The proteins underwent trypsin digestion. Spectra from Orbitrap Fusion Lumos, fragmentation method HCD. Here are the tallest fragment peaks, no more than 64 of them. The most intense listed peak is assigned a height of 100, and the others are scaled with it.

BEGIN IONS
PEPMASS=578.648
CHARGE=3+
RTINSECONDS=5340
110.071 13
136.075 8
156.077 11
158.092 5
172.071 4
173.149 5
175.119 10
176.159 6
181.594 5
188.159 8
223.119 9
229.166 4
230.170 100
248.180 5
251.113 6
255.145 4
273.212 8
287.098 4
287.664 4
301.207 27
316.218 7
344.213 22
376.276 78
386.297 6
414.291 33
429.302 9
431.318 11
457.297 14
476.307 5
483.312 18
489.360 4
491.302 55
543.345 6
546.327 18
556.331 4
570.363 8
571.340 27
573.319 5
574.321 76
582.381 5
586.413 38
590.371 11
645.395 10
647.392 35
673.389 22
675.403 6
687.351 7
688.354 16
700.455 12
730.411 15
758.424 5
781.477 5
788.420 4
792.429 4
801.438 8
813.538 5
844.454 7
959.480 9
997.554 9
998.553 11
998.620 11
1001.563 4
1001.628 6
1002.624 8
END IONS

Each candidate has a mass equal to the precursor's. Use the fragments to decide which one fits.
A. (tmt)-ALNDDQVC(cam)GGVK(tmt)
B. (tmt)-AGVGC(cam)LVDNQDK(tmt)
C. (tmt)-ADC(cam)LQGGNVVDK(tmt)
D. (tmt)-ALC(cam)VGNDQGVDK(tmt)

D ((tmt)-ALC(cam)VGNDQGVDK(tmt)). Matched fragment ions of the b and y series: 3 for A, 4 for B, 4 for C and 11 for D.

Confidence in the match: secure, 99%
Marked peaks: 172.071 is internal GN | 230.170 is cleaved tag | 273.212 is a1 | 287.098 is internal GND | 301.207 is b1 | 376.276 is y1 | 386.297 is a2 | 414.291 is b2 | 491.302 is y2 | 546.327 is a3 | 574.321 is b3 | 590.371 is y3 | 645.395 is a4 | 647.392 is y4 | 673.389 is b4 | 730.411 is b5 | 758.424 is y5-NH3 | 844.454 is b6 | 959.480 is b7